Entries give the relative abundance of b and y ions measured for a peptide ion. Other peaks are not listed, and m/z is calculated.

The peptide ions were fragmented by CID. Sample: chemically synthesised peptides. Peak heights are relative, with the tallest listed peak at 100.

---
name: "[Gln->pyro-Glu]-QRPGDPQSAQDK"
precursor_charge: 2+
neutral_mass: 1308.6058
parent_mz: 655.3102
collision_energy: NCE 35
peakList:
  262.140: 2  # y2
  268.140: 5  # b2
  461.235: 2  # y4
  521.744: 2  # y10^2+
  537.242: 100  # b5
  548.267: 4  # y5
  762.353: 3  # b7
  773.379: 83  # y7
  849.385: 1  # b8
  920.422: 3  # b9
  1042.480: 4  # y10
  1048.481: 4  # b10
  1163.508: 6  # b11

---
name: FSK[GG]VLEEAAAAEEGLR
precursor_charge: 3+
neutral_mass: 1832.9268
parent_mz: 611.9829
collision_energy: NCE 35
peakList:
  175.119: 2  # y1
  288.203: 10  # y2
  337.677: 4  # y6^2+
  345.224: 32  # y3
  373.196: 6  # y7^2+
  408.714: 7  # y8^2+
  409.724: 1  # b6^2+
  444.233: 3  # y9^2+
  474.267: 33  # y4
  477.246: 3  # b3
  508.754: 3  # y10^2+
  509.764: 16  # b8^2+
  545.282: 52  # b9^2+
  573.275: 4  # y11^2+
  576.314: 8  # b4
  580.801: 51  # b10^2+
  603.310: 54  # y5
  616.320: 3  # b11^2+
  629.817: 1  # y12^2+
  674.347: 75  # y6
  680.841: 16  # b12^2+
  689.398: 12  # b5
  745.362: 2  # b13^2+
  745.384: 100  # y7
  773.873: 28  # b14^2+
  800.420: 4  # y14^2+
  816.421: 21  # y8
  818.441: 11  # b6
  830.415: 14  # b15^2+
  843.936: 1  # y15^2+
  887.458: 3  # y9
  947.483: 5  # b7
  1018.520: 6  # b8
  1089.557: 7  # b9
  1160.595: 3  # b10
  1231.632: 2  # b11

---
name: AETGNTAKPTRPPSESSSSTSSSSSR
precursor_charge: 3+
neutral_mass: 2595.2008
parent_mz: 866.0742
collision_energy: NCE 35
peakList:
  574.247: 1  # b6
  610.279: 4  # y6
  645.284: 2  # b7
  686.795: 1  # y14^2+
  711.327: 2  # y7
  735.321: 7  # y15^2+
  769.384: 4  # b15^2+
  798.359: 2  # y8
  813.372: 3  # y16^2+
  856.416: 1  # b17^2+
  885.391: 2  # y9
  912.422: 100  # y18^2+
  972.423: 2  # y10
  976.469: 22  # y19^2+
  1011.988: 22  # y20^2+
  1059.455: 6  # y11
  1062.512: 10  # y21^2+
  1119.533: 4  # y22^2+
  1127.580: 2  # b11
  1148.044: 4  # y23^2+
  1188.497: 1  # y12
  1198.568: 4  # y24^2+
  1469.635: 3  # y15

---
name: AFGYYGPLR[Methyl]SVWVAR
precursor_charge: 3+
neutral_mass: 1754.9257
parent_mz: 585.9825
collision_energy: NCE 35
peakList:
  219.113: 6  # b2
  276.134: 2  # b3
  439.198: 5  # b4
  444.264: 1  # y7^2+
  520.272: 3  # b9^2+
  531.304: 10  # y4
  549.333: 5  # y9^2+
  563.788: 1  # b10^2+
  577.843: 24  # y10^2+
  602.261: 4  # b5
  613.322: 8  # b11^2+
  659.282: 25  # b6
  717.404: 1  # y6
  740.907: 11  # y12^2+
  769.417: 100  # y13^2+
  842.952: 2  # y14^2+